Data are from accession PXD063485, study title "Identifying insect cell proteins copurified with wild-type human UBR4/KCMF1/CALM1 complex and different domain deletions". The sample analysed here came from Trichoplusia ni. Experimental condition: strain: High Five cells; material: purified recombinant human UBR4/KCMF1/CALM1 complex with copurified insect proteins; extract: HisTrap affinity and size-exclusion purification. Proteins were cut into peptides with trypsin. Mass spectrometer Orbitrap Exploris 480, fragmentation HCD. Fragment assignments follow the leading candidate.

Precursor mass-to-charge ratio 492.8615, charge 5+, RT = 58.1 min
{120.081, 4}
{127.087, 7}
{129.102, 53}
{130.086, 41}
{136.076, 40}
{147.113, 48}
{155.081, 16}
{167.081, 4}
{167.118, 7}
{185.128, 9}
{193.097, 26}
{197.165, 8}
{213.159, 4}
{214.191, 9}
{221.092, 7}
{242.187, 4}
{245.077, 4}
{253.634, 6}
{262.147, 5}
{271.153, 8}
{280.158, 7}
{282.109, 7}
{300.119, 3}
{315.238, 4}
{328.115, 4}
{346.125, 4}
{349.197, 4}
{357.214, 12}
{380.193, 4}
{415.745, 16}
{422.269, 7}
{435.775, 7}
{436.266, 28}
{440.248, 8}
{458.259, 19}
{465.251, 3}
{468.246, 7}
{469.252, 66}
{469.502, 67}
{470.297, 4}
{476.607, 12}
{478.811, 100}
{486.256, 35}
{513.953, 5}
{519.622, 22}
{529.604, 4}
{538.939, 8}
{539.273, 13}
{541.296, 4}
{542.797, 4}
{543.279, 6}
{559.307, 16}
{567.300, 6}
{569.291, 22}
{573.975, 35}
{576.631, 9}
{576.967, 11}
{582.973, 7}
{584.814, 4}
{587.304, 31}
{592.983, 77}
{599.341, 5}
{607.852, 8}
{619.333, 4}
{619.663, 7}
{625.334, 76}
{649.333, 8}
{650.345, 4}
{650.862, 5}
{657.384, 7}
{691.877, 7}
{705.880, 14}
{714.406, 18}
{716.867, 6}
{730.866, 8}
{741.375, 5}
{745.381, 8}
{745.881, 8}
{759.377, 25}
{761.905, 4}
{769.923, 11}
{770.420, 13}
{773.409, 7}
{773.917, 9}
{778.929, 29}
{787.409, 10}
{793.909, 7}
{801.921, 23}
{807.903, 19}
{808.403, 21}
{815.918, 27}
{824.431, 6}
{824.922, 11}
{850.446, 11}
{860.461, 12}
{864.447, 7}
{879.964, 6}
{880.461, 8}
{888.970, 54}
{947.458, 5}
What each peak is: 592.983 -> y16^3 | 625.334 -> y17^3 | 888.970 -> y16^2 | 129.102 -> y1-H2O | 147.113 -> y1 | 130.086 -> y1-NH3 | 136.076 -> Imm-Y | 486.256 -> b4 | 573.975 -> y15^3 | 587.304 -> b5 | 778.929 -> y14^2 | 193.097 -> internal-GY-CO | 569.291 -> b5-H2O | 519.622 -> y14^3 | 458.259 -> a4 | 714.406 -> y13^2 | 155.081 -> internal-PG | 415.745 -> y8^2 | 559.307 -> a5 | 770.420 -> y14-NH3^2 | 476.607 -> y13^3 | 357.214 -> b3 | 860.461 -> y15^2 | 769.923 -> y14-H2O^2 | 185.128 -> internal-AI | 214.191 -> a2 | 880.461 -> y16-NH3^2 | 607.852 -> y11^2 | 127.087 -> internal-PG-CO | 468.246 -> b4-H2O | 221.092 -> internal-GY | 657.384 -> y12^2 | 879.964 -> y16-H2O^2 | 741.375 -> b7 | 599.341 -> y11-NH3^2 | 346.125 -> internal-DET | 245.077 -> internal-DE | 213.159 -> internal-VI | 242.187 -> b2 | 328.115 -> internal-DET-H2O | 542.797 -> y10-NH3^2
Candidate: KIDETPGYENVIRDSQRGAAIK (confidence 99%)
Chemical formula: C105H174N32O36 | Theoretical neutral mass: 2459.2769 Da | Precursor mass error: -2.3 ppm | Cleavages seen: 12 of 21 | Protein match: Cyclin-T-like (LOC113504303, A0A7E5WQB7) | Protein's organism: Trichoplusia ni | Residues the ladder does not order: K1-I2, I12-D14, S15-I21